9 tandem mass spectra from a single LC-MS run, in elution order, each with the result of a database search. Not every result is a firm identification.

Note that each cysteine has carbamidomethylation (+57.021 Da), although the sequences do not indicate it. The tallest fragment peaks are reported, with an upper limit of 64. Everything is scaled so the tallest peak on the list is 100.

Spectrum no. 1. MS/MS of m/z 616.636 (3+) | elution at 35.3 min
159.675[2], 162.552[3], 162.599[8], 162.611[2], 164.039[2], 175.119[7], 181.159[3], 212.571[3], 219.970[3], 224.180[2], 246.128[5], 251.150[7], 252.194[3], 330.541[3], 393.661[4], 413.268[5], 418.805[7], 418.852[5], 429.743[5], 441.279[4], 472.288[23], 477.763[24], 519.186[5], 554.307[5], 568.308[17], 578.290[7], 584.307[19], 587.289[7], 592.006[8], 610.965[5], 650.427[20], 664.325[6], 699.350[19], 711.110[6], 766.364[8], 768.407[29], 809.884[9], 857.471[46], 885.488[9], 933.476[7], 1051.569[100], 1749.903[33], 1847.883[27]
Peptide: KLQMES[+79.9663]PPPCKPLSR
Match probability: 90%
Fragment matches:
159.675[2] (unassigned), 162.552[3] (unassigned), 162.599[8] (unassigned), 162.611[2] (unassigned), 164.039[2] (unassigned), 175.119[7] (y1), 181.159[3] (unassigned), 212.571[3] (unassigned), 219.970[3] (unassigned), 224.180[2] (unassigned), 246.128[5] (unassigned), 251.150[7] (b4²⁺), 252.194[3] (unassigned), 330.541[3] (unassigned), 393.661[4] (unassigned), 413.268[5] (unassigned), 418.805[7] (unassigned), 418.852[5] (unassigned), 429.743[5] (unassigned), 441.279[4] (unassigned), 472.288[23] (y4), 477.763[24] (y8²⁺), 519.186[5] (unassigned), 554.307[5] (unassigned), 568.308[17] (unassigned), 578.290[7] (unassigned), 584.307[19] (unassigned), 587.289[7] (unassigned), 592.006[8] (unassigned), 610.965[5] (precursor-NH3³⁺), 650.427[20] (unassigned), 664.325[6] (unassigned), 699.350[19] (b6-H3PO4), 711.110[6] (unassigned), 766.364[8] (unassigned), 768.407[29] (unassigned), 809.884[9] (unassigned), 857.471[46] (y7), 885.488[9] (unassigned), 933.476[7] (unassigned), 1051.569[100] (y9), 1749.903[33] (unassigned), 1847.883[27] (precursor)

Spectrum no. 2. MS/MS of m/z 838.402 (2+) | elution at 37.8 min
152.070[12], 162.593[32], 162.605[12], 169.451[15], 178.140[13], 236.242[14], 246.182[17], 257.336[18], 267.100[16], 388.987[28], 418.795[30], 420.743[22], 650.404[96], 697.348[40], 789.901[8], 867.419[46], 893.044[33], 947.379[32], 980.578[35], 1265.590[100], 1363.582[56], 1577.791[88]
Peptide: unassigned

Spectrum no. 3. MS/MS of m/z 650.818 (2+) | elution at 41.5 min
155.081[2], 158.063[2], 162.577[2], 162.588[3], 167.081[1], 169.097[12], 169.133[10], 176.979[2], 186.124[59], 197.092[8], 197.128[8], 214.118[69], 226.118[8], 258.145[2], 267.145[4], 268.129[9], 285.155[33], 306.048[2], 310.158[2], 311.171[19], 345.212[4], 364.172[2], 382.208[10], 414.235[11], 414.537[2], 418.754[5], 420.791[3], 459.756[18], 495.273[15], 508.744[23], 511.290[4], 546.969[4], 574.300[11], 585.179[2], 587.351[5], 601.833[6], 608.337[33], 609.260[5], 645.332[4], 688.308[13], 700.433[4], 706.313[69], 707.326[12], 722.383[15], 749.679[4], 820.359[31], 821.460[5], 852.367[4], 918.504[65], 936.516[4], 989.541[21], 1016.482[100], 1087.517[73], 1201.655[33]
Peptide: NVPPVNAPS[+79.9663]PTK
Match probability: 70%
Fragment matches:
155.081[2] (unassigned), 158.063[2] (unassigned), 162.577[2] (unassigned), 162.588[3] (unassigned), 167.081[1] (unassigned), 169.097[12] (unassigned), 169.133[10] (unassigned), 176.979[2] (unassigned), 186.124[59] (a2), 197.092[8] (b2-NH3), 197.128[8] (unassigned), 214.118[69] (b2), 226.118[8] (unassigned), 258.145[2] (unassigned), 267.145[4] (unassigned), 268.129[9] (unassigned), 285.155[33] (internal VNA), 306.048[2] (unassigned), 310.158[2] (unassigned), 311.171[19] (b3), 345.212[4] (y3), 364.172[2] (unassigned), 382.208[10] (internal PVNA), 414.235[11] (y4-H3PO4), 414.537[2] (unassigned), 418.754[5] (unassigned), 420.791[3] (unassigned), 459.756[18] (unassigned), 495.273[15] (y10-H3PO4²⁺), 508.744[23] (unassigned), 511.290[4] (y5-H3PO4), 546.969[4] (unassigned), 574.300[11] (unassigned), 585.179[2] (unassigned), 587.351[5] (unassigned), 601.833[6] (precursor-H3PO4²⁺), 608.337[33] (unassigned), 609.260[5] (y5), 645.332[4] (unassigned), 688.308[13] (unassigned), 700.433[4] (unassigned), 706.313[69] (unassigned), 707.326[12] (unassigned), 722.383[15] (unassigned), 749.679[4] (unassigned), 820.359[31] (unassigned), 821.460[5] (unassigned), 852.367[4] (unassigned), 918.504[65] (unassigned), 936.516[4] (unassigned), 989.541[21] (y10-H3PO4), 1016.482[100] (unassigned), 1087.517[73] (y10), 1201.655[33] (unassigned)

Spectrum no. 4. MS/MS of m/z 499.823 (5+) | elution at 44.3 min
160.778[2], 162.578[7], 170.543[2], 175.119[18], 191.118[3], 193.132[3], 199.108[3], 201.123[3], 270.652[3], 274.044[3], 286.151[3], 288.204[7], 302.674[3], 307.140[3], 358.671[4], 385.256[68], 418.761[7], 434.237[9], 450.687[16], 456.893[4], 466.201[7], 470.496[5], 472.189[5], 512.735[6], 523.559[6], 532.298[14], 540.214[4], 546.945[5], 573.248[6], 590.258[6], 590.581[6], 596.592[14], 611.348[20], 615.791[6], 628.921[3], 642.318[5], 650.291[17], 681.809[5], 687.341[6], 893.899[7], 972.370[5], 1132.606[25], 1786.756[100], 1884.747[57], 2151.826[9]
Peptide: none found

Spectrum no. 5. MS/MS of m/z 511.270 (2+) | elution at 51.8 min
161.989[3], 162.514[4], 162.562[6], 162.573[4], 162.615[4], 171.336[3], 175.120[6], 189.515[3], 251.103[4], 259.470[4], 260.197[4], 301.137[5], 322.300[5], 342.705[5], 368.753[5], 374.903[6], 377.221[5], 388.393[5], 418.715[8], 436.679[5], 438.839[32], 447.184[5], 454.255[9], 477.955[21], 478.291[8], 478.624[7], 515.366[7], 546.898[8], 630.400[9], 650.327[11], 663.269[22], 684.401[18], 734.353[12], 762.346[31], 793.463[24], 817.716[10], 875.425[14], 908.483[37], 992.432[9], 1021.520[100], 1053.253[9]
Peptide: [+42.0106]-ADYDRVLK
Match probability: 95%
Fragment matches:
161.989[3] (unassigned), 162.514[4] (unassigned), 162.562[6] (unassigned), 162.573[4] (unassigned), 162.615[4] (unassigned), 171.336[3] (unassigned), 175.120[6] (unassigned), 189.515[3] (unassigned), 251.103[4] (unassigned), 259.470[4] (unassigned), 260.197[4] (y2), 301.137[5] (unassigned), 322.300[5] (unassigned), 342.705[5] (unassigned), 368.753[5] (unassigned), 374.903[6] (unassigned), 377.221[5] (unassigned), 388.393[5] (unassigned), 418.715[8] (unassigned), 436.679[5] (unassigned), 438.839[32] (unassigned), 447.184[5] (unassigned), 454.255[9] (unassigned), 477.955[21] (unassigned), 478.291[8] (unassigned), 478.624[7] (unassigned), 515.366[7] (y4), 546.898[8] (unassigned), 630.400[9] (y5), 650.327[11] (unassigned), 663.269[22] (b5), 684.401[18] (unassigned), 734.353[12] (unassigned), 762.346[31] (b6), 793.463[24] (y6), 817.716[10] (unassigned), 875.425[14] (b7), 908.483[37] (y7), 992.432[9] (unassigned), 1021.520[100] (unassigned), 1053.253[9] (unassigned)

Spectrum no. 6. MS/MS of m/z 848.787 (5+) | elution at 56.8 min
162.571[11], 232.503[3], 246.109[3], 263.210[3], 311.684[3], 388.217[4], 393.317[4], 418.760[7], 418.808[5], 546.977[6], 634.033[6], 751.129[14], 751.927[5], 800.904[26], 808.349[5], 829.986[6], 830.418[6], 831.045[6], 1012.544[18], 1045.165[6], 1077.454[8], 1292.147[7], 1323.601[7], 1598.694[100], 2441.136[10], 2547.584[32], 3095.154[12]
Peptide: none found

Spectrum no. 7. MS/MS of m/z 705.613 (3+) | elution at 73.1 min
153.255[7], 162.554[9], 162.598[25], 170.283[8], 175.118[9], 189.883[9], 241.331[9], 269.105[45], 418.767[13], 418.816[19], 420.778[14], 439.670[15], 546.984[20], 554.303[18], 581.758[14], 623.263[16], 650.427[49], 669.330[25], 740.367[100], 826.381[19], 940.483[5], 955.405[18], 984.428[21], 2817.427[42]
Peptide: MHGDLS[+79.9663]AS[+79.9663]DTSLADLHER
Match probability: 55%
Competing matches: MHGDLS[+79.9663]ASDT[+79.9663]SLADLHER (prob. 20%); MHGDLSAS[+79.9663]DT[+79.9663]SLADLHER (prob. 10%)
Fragment matches (first sequence):
153.255[7] (unassigned), 162.554[9] (unassigned), 162.598[25] (unassigned), 170.283[8] (unassigned), 175.118[9] (y1), 189.883[9] (unassigned), 241.331[9] (unassigned), 269.105[45] (b2), 418.767[13] (unassigned), 418.816[19] (unassigned), 420.778[14] (unassigned), 439.670[15] (unassigned), 546.984[20] (unassigned), 554.303[18] (y4), 581.758[14] (unassigned), 623.263[16] (b6-H3PO4), 650.427[49] (unassigned), 669.330[25] (y5), 740.367[100] (y6), 826.381[19] (unassigned), 940.483[5] (y8), 955.405[18] (unassigned), 984.428[21] (unassigned), 2817.427[42] (unassigned)

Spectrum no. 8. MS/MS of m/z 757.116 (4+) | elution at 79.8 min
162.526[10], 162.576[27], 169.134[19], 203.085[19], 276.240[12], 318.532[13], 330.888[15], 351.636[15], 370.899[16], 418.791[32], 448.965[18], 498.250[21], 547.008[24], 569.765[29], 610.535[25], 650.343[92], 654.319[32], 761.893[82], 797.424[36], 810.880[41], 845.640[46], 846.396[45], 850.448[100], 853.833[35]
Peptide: SSRPPEPVQCPVAPTLSHGAS[+79.9663]LTSLNDK
Match probability: 20%
Competing matches: SSRPPEPVQCPVAPTLSHGASLTS[+79.9663]LNDK (prob. 15%); SSRPPEPVQCPVAPTLSHGASLT[+79.9663]SLNDK (prob. 10%); SSRPPEPVQCPVAPTLS[+79.9663]HGASLTSLNDK (prob. 5%)
Fragment matches (first sequence):
162.526[10] (unassigned), 162.576[27] (unassigned), 169.134[19] (unassigned), 203.085[19] (unassigned), 276.240[12] (unassigned), 318.532[13] (unassigned), 330.888[15] (unassigned), 351.636[15] (unassigned), 370.899[16] (unassigned), 418.791[32] (unassigned), 448.965[18] (unassigned), 498.250[21] (unassigned), 547.008[24] (unassigned), 569.765[29] (b10²⁺), 610.535[25] (unassigned), 650.343[92] (unassigned), 654.319[32] (b6), 761.893[82] (y15-H3PO4²⁺), 797.424[36] (unassigned), 810.880[41] (y15²⁺), 845.640[46] (unassigned), 846.396[45] (y16²⁺), 850.448[100] (b8), 853.833[35] (unassigned)

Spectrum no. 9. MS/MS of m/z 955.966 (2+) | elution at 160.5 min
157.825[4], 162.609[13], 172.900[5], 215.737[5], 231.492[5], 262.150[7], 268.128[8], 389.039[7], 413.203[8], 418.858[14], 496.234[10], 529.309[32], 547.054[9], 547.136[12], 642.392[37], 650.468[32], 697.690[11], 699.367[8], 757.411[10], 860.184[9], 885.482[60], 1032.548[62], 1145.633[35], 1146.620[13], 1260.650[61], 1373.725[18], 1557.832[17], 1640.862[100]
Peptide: ATT[+79.9663]PSLDLFGADLPAVSR
Match probability: 85%
Competing matches: AT[+79.9663]TPSLDLFGADLPAVSR (prob. 10%)
Fragment matches (first sequence):
157.825[4] (unassigned), 162.609[13] (unassigned), 172.900[5] (unassigned), 215.737[5] (unassigned), 231.492[5] (unassigned), 262.150[7] (y2), 268.128[8] (unassigned), 389.039[7] (unassigned), 413.203[8] (internal PSLD), 418.858[14] (unassigned), 496.234[10] (unassigned), 529.309[32] (y5), 547.054[9] (unassigned), 547.136[12] (unassigned), 642.392[37] (y6), 650.468[32] (unassigned), 697.690[11] (unassigned), 699.367[8] (unassigned), 757.411[10] (y7), 860.184[9] (unassigned), 885.482[60] (y9), 1032.548[62] (y10), 1145.633[35] (y11), 1146.620[13] (unassigned), 1260.650[61] (y12), 1373.725[18] (y13), 1557.832[17] (y15), 1640.862[100] (y16-H3PO4)

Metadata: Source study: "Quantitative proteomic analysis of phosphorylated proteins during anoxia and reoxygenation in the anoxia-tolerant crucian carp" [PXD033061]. Sample source (organism): Carassius carassius. Sample conditions: material: brain; extract: phosphopeptides (TiO2 enrichment). Enzymatic digestion was performed using trypsin. MS instrument: Q Exactive.